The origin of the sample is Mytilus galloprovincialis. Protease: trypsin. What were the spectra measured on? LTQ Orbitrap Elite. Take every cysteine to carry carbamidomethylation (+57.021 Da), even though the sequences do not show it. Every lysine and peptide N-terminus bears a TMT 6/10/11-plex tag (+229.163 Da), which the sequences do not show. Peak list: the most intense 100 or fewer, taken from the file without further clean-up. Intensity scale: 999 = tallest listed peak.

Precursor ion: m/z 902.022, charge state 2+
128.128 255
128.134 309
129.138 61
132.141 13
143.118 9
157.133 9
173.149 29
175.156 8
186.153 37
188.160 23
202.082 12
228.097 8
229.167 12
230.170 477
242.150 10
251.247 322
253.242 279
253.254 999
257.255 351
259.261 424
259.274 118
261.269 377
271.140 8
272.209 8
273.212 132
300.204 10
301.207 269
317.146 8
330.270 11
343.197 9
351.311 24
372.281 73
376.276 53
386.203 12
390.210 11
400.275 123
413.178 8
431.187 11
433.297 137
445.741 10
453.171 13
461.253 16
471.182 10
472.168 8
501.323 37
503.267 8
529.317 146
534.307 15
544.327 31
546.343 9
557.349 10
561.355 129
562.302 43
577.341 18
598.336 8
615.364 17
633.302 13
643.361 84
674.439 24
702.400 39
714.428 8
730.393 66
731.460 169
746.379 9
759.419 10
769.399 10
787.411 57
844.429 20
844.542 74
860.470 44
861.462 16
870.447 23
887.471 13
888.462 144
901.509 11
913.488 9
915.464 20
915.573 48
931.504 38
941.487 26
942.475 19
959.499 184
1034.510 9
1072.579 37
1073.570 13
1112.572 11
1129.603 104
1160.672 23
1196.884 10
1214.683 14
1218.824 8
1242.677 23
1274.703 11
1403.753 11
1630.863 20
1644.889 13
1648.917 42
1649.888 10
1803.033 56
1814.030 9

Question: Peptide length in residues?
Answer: Number of residues: 14.

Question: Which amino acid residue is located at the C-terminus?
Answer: The residue is lysine (K).

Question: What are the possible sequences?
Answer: AVENSGTAIGIQGK
Confidence: 0.99

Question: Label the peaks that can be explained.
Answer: tag reporter (128.128), tag reporter (128.134), tag reporter (129.138), intact tag (230.170), internal AIG (242.150), a1 (273.212), b1 (301.207), internal SGTA (317.146), internal GTAI (343.197), a2 (372.281), y1 (376.276), b2 (400.275), y2 (433.297), a3 (501.323), b3 (529.317), y3-NH3 (544.327), y3 (561.355), a4 (615.364), b4 (643.361), y4 (674.439), a5 (702.400), y5-NH3 (714.428), b5 (730.393), y5 (731.460), a6 (759.419), b6-H2O (769.399), b6 (787.411), y6 (844.542), a7 (860.470), b7-H2O (870.447), b7 (888.462), y7 (915.573), a8 (931.504), b8-H2O (941.487), b8-NH3 (942.475), b8 (959.499), b9 (1072.579), b10-NH3 (1112.572), b10 (1129.603), y10 (1160.672), b11 (1242.677), precursor (1803.033)

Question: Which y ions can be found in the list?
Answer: y1, y2, y3, y4, y5, y6, y7 and y10.

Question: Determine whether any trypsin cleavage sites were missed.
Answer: No missed cleavages.

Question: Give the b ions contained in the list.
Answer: b1, b2, b3, b4, b5, b6, b7, b8, b9, b10 and b11.

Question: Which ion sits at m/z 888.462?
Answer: The signal at m/z 888.462 corresponds to b7, namely the first 7 residues (AVENSGT), charge 1+.